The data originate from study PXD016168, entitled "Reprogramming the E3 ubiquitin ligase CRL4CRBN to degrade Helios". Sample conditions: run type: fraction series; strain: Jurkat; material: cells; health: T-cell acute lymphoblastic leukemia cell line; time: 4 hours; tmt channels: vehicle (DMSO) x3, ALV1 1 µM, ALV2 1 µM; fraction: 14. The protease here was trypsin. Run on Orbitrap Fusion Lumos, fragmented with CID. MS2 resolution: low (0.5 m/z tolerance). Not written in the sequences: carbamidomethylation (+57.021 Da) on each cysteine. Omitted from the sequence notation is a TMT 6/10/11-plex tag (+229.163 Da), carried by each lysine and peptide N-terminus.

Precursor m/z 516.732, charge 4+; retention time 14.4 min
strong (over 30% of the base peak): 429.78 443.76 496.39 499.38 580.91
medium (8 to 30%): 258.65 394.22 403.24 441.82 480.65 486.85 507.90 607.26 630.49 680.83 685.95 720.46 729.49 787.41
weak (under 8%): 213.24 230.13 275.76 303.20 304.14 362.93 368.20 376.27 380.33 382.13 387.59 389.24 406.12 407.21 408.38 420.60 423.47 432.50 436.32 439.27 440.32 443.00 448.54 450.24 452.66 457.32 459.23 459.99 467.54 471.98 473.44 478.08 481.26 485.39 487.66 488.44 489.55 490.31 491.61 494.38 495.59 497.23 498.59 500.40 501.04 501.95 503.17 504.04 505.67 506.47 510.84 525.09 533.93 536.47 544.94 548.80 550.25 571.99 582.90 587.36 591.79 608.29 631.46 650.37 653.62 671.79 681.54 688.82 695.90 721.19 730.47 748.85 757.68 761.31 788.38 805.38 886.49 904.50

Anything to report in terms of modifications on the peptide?
Yes, the peptide is modified: oxidation on M12.

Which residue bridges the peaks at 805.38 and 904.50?
Peak-to-peak difference 99.12; matches valine (V), residue mass 99.07.

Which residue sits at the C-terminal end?
The residue is arginine (R).

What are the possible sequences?
CCGPTVYDASHM[Oxidation]GHAR 99%

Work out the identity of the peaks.
580.91 -> y10(2+); 499.38 -> y9(2+); 630.49 -> y11(2+); 486.85 -> y13(3+); 607.26 -> b3; 441.82 -> y8(2+); 729.49 -> y13(2+); 720.46 -> y13-18(2+); 680.83 -> y12(2+); 403.24 -> b5(2+); 787.41 -> b5-18; 904.50 -> b6; 587.36 -> y5; 550.25 -> b2; 440.32 -> y4; 805.38 -> b5; 608.29 -> b3 13C; 788.38 -> b5-18 13C

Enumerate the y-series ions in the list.
y4, y5, y8, y9, y10, y11, y12 and y13.

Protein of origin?
Cysteine--tRNA ligase, cytoplasmic (CARS1, P49589), residues 54 to 69.

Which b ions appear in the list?
b2, b3, b5 and b6.

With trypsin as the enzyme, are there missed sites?
No missed cleavages.